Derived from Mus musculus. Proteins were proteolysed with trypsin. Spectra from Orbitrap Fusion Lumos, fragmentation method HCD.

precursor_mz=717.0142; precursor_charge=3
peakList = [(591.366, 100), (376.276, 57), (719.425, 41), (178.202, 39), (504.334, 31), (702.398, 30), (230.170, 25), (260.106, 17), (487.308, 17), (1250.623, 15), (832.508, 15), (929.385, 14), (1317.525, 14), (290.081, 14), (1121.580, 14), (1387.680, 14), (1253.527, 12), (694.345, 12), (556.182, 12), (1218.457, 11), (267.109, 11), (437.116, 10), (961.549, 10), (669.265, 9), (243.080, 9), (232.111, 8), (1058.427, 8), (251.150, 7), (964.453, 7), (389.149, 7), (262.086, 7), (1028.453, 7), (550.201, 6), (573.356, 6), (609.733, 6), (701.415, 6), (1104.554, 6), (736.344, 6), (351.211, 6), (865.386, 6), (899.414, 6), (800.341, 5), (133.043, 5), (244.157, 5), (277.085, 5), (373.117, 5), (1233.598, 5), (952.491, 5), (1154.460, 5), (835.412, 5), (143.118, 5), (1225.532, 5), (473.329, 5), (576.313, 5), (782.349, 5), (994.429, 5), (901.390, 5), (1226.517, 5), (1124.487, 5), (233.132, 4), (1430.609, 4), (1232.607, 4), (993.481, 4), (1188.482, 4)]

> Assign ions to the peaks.
133.043 Imm-C(cam) | 230.170 cleaved tag | 232.111 a2 | 244.157 y2-NH3^2 | 251.150 internal LH | 260.106 b2 | 262.086 internal C[Carbamidomethyl]E-CO | 267.109 internal HE | 277.085 internal EM[Oxidation] | 290.081 internal C[Carbamidomethyl]E | 351.211 y4-H2O^2 | 376.276 y1 | 389.149 b3 | 437.116 internal C[Carbamidomethyl]EM[Oxidation] | 487.308 y2-NH3 | 504.334 y2 | 550.201 internal C[Carbamidomethyl]EM[Oxidation]L | 556.182 internal HEC[Carbamidomethyl]E | 573.356 y3-H2O | 591.366 y3 | 694.345 y9^2 | 701.415 y4-H2O | 702.398 y4-NH3 | 719.425 y4 | 832.508 y5 | 835.412 b7-CH4SO | 899.414 b7 | 961.549 y6 | 964.453 b8-CH4SO | 1028.453 b8 | 1104.554 y7-NH3 | 1121.580 y7 | 1124.487 b9-CH4SO | 1188.482 b9 | 1232.607 y8-H2O | 1233.598 y8-NH3 | 1250.623 y8 | 1253.527 b10-CH4SO | 1317.525 b10 | 1387.680 y9 | 1430.609 b11

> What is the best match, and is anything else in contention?
VC[Carbamidomethyl]EM[Oxidation]LLHEC[Carbamidomethyl]ELQSQK[TMT6plex]
Certainty: 0.99